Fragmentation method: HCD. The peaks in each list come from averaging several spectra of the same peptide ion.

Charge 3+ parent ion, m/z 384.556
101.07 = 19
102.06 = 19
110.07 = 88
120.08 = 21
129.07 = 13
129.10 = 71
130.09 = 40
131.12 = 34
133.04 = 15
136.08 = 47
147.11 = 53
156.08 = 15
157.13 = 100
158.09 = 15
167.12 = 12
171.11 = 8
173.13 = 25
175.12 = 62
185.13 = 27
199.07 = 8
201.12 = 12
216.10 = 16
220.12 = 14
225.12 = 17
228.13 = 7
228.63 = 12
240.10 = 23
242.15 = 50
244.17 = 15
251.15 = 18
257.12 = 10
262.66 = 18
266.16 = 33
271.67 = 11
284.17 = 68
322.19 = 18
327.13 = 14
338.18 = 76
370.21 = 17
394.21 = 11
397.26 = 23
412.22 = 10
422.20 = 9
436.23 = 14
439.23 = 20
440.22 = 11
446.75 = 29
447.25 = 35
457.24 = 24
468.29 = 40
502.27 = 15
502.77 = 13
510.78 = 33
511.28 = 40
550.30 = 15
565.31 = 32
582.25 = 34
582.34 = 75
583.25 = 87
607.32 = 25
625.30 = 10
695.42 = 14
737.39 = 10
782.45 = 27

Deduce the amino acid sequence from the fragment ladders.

Since the precursor at m/z 384.556 has charge 3+, its neutral mass is 1150.646 Da.

The y series is read from the C-terminus and starts from water plus a proton (19.018):
y1 147.11: +128.09 = K
y2 284.17: +137.06 = H
y3 397.26: +113.09 = L/I
y4 468.29: +71.03 = A
y5 582.34: +114.05 = N
y6 695.42: +113.08 = L/I
y7 782.45: +87.03 = S
Last y ion to whole peptide (MH+): 369.20 = a gap (residues unknown)

With a proton (1.007) as the starting point, the b ladder from the N-terminus reads:
b2 242.15: +241.14 = possibly L/I + Q (order not shown)
b3 370.21: +128.06 = Q
b4 457.24: +87.03 = S

Partial sequence: [gap 241.14]QSLNALHK. L stands for leucine or isoleucine, which have the same mass.

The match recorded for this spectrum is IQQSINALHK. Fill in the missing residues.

Gap 241.14 -> IQ (241.143)
Whole peptide: calculated 1150.646 Da, measured 1150.646.

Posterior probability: 0.99
What each peak is: 157.13 is internal AL-CO; 110.07 is imm H; 582.34 is y5; 129.10 is y1-H2O; 284.17 is y2; 147.11 is y1; 242.15 is b2; 468.29 is y4; 130.09 is y1-NH3; 511.28 is y9-NH3++; 447.25 is y8-NH3++; 510.78 is y9-H2O++; 266.16 is y2-H2O; 565.31 is y5-NH3; 446.75 is y8-H2O++; 782.45 is y7; 185.13 is internal AL; 173.13 is internal SI-CO; 457.24 is b4; 397.26 is y3; 439.23 is b4-H2O; 101.07 is imm Q; 251.15 is internal LH; 322.19 is internal ALH; 225.12 is b2-NH3; 370.21 is b3; 216.10 is internal QS; 695.42 is y6; 436.23 is internal NALH; 201.12 is internal SI; 440.22 is b4-NH3; 737.39 is b7-H2O; 257.12 is internal QQ; 228.13 is internal IN